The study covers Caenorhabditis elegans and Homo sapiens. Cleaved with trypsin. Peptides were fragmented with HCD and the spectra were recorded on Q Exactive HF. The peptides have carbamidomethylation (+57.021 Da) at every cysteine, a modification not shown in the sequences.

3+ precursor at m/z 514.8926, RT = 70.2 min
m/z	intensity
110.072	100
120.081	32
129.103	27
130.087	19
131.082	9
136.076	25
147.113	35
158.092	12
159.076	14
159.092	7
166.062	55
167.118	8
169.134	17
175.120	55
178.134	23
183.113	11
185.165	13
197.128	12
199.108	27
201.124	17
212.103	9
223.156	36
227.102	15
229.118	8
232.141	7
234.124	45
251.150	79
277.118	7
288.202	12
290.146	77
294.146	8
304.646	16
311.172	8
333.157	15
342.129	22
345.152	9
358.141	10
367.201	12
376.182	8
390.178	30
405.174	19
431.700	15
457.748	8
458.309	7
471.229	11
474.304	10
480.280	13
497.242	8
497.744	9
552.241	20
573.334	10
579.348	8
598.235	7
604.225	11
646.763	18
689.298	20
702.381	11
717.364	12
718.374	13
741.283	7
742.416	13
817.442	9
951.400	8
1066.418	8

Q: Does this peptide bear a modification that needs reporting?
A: Yes, specifically deamidation on N10.

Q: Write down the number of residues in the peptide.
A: 12 amino acid residues.

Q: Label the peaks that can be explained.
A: y1 +R at 175.120, y2 +D at 290.146, y3 +N(deam) at 405.174, y4 +F at 552.241, y5 +H at 689.298, y5²⁺ at 345.152, y7 +FD at 951.400, y8 +D at 1066.418, y9²⁺ +E at 598.235, y10²⁺ +P at 646.763, b2 +LH at 251.150, y1-NH3 at 158.092, a2 at 223.156, internal-PE-CO at 199.108, internal-PE at 227.102, internal-PED at 342.129, internal-PEDFD at 604.225, internal-PEDFDH at 741.283, immonium H at 110.072, immonium F at 120.081

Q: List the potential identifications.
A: LHPEDFDHFN(deam)DR (confidence 99%)

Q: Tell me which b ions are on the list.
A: b2.

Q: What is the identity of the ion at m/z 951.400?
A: You are looking at y7 at m/z 951.400, which corresponds to the last 7 residues (FDHFNDR), charge 1+.